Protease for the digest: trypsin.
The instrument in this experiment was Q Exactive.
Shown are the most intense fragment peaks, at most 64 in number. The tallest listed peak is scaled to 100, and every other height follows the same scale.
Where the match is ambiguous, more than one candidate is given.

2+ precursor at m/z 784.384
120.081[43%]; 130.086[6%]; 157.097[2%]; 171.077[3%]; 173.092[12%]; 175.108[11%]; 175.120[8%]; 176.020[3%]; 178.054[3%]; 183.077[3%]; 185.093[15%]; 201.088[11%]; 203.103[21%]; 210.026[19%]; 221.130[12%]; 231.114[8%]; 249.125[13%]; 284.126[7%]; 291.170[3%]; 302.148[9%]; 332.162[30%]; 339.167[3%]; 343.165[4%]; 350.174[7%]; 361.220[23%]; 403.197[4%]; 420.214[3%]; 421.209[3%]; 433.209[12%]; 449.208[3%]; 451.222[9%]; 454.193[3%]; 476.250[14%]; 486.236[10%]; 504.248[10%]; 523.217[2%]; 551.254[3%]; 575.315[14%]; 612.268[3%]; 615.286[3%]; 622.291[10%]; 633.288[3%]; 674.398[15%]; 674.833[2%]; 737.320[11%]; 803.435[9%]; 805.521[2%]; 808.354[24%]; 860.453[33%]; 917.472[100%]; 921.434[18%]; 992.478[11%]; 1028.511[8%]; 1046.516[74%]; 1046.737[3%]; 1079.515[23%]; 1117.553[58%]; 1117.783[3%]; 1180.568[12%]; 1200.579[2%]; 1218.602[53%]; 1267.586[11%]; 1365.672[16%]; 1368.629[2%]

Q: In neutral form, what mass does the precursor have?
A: Mass (neutral) 1566.753 Da, computed as (m/z − 1.00728) × 2.

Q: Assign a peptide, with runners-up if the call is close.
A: TTFTAEGGEVVDSVR
ID confidence: almost certain, 99%

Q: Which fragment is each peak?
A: 120.081 [Imm-F], 173.092 [int TA], 175.108 [a_2], 175.120 [y_1], 185.093 [b_2-H2O], 203.103 [b_2], 221.130 [int TF-CO], 231.114 [int TF-H2O], 249.125 [int TF], 332.162 [b_3-H2O], 343.165 [int GGEV], 350.174 [b_3], 361.220 [y_3], 421.209 [int TFTA], 433.209 [b_4-H2O], 449.208 [int FTAE], 451.222 [b_4], 476.250 [y_4], 504.248 [b_5-H2O], 575.315 [y_5], 633.288 [b_6-H2O], 674.833 [y_13-NH3 2+], 803.435 [y_7], 860.453 [y_8], 917.472 [y_9], 1028.511 [y_10-H2O], 1046.516 [y_10], 1117.553 [y_11], 1200.579 [y_12-H2O], 1218.602 [y_12], 1365.672 [y_13]
Probable co-eluting peptide: EATSTSALADAMESGK/2 at m/z 784.86, with 201.088 [b_2], 291.170 [y_3], 420.214 [y_4], 551.254 [y_5], 622.291 [y_6], 737.320 [y_7], 808.354 [y_8], 921.434 [y_9], 992.478 [y_10], 1079.515 [y_11], 1267.586 [y_13], 1368.629 [y_14]